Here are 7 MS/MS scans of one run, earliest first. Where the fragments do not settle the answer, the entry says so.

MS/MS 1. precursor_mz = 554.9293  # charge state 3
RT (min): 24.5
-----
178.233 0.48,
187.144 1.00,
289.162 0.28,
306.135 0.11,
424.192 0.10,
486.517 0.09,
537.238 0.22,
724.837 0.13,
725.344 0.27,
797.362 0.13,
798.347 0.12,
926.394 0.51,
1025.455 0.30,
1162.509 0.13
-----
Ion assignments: [(289.162, "y2"), (926.394, "y7"), (1025.455, "y8"), (1162.509, "y9"), (724.837, "y12²⁺"), (187.144, "a2"), (424.192, "internal-NTAH")]
Sequence: TINTAHVEYETDNR
Match probability: 90%

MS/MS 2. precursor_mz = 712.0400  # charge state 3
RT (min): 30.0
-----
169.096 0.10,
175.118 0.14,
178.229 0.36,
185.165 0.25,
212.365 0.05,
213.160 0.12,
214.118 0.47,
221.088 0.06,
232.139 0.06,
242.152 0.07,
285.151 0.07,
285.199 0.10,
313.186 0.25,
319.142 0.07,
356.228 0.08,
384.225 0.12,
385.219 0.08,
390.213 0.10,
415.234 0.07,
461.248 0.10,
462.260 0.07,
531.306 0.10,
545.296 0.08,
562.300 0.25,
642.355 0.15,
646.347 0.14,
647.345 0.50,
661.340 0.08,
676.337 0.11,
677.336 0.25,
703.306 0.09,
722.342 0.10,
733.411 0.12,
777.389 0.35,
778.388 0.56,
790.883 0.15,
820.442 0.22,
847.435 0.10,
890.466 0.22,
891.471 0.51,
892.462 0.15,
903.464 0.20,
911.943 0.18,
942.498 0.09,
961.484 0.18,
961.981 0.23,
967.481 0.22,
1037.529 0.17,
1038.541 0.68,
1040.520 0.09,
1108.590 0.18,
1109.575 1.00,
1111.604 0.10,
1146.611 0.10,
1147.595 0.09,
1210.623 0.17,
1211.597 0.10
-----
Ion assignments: [(175.118, "y1"), (232.139, "y2"), (722.342, "y14²⁺"), (790.883, "y15²⁺"), (847.435, "y16²⁺"), (911.943, "y17²⁺"), (961.484, "y18²⁺"), (213.160, "b2"), (778.388, "y8-H2O"), (891.471, "y9-H2O"), (892.462, "y9-NH3"), (661.340, "b12-NH3²⁺"), (185.165, "a2"), (313.186, "internal-IAAG"), (961.981, "y18²⁺ isotope")]
Sequence: VLVELHAQSPEIAAGVHEGR plus a sodium ion in place of a proton (+21.982 Da), site not determined
Match probability: 40%
Other candidates: anything else 60%

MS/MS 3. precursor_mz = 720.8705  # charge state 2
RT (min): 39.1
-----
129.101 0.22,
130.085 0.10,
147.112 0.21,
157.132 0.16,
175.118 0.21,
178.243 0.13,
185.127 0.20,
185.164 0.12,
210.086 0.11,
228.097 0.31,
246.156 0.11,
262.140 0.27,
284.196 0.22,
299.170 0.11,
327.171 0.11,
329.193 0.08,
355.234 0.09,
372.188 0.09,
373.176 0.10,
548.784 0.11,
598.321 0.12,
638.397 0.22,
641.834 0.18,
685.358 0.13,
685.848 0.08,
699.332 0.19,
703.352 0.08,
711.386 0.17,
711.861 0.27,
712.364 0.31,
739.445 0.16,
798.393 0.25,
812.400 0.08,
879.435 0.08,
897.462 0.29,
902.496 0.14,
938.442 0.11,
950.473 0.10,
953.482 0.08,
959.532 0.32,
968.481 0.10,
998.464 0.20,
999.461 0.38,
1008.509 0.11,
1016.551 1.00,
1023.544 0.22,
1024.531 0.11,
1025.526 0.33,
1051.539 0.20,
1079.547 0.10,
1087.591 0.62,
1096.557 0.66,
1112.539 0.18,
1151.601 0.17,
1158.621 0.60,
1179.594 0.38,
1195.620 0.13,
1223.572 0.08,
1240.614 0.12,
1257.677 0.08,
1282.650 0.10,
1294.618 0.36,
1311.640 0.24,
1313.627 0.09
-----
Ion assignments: no assignments
Sequence: unassigned

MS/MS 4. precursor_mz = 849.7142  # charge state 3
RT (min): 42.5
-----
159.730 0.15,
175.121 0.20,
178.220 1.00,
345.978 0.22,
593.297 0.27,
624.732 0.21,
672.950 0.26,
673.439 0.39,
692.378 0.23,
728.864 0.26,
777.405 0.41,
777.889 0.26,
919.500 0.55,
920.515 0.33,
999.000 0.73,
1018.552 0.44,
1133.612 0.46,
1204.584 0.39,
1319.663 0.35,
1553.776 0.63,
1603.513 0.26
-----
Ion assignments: [(175.121, "y1"), (593.297, "y5"), (692.378, "y6"), (919.500, "y9"), (1018.552, "y10"), (1133.612, "y11"), (1319.663, "y13"), (728.864, "y14²⁺"), (1553.776, "y15"), (999.000, "y20²⁺")]
Sequence: EADM[Oxidation]SPGSAMPHDADVGAVVVGFDR as its M+1 isotope
Match probability: 85%
Other candidates: anything else 15%

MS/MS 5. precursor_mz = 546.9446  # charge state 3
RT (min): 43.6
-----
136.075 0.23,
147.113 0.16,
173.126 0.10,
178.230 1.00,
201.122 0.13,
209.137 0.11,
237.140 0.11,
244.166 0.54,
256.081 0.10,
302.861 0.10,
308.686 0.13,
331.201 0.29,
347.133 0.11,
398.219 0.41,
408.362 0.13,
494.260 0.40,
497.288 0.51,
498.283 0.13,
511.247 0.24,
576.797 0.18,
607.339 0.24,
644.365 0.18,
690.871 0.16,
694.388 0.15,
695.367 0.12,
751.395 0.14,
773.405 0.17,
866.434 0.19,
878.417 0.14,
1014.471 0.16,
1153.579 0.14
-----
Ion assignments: [(147.113, "y1"), (244.166, "y2"), (331.201, "y3"), (494.260, "y4"), (607.339, "y5"), (694.388, "y6"), (751.395, "y7"), (866.434, "y8"), (398.219, "b3"), (497.288, "b4"), (644.365, "b5"), (773.405, "b6"), (1014.471, "b9-H2O"), (201.122, "internal-SL"), (136.075, "imm Y")]
Sequence: FLHVFEN[Deamidated]GSLYSPK
Match probability: 90%

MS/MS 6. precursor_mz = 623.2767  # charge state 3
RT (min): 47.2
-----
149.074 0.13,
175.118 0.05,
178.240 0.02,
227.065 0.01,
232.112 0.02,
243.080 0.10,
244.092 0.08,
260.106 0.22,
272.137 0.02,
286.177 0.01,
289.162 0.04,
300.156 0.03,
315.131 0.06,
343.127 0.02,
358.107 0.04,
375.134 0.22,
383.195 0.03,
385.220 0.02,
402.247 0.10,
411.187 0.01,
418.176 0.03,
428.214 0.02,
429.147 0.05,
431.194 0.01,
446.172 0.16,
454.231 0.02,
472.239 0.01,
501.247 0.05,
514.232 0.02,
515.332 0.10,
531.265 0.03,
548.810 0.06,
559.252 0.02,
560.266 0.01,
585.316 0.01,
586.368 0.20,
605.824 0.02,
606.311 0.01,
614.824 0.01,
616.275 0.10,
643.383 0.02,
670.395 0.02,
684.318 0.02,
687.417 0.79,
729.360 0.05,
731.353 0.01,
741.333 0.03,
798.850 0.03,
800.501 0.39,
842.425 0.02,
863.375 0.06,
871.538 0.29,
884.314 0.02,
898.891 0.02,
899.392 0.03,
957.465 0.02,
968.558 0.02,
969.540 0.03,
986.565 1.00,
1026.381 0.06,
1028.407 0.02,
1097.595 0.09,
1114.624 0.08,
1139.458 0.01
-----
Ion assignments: no assignments
Sequence: no peptide assigned

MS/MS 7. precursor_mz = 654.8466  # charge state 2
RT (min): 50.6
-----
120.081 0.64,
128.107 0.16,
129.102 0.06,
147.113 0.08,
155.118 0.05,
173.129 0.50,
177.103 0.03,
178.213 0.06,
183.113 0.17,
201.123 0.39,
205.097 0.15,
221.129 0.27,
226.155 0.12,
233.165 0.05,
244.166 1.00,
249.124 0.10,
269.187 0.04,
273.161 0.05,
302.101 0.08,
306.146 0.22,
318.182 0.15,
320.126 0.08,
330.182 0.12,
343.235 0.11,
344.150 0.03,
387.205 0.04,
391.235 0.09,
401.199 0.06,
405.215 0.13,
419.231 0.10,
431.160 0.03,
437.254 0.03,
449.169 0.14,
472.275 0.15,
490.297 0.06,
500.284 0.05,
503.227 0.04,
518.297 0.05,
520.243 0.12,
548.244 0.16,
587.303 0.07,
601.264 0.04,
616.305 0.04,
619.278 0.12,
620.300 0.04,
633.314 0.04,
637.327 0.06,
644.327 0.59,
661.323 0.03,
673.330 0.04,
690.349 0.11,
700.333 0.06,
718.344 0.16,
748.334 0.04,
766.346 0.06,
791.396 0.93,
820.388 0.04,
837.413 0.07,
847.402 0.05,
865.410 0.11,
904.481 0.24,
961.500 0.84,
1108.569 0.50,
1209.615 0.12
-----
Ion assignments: no assignments
Sequence: no confident match

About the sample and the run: Taxon: Pyropia haitanensis. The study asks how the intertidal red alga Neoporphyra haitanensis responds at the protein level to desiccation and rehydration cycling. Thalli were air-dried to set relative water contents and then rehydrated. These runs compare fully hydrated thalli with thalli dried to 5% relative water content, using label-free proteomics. Sample details: material: thalli; treatment: desiccation to 5% relative water content. The proteins underwent trypsin digestion. For these measurements the instrument was Orbitrap Fusion Lumos and fragmentation was done by HCD.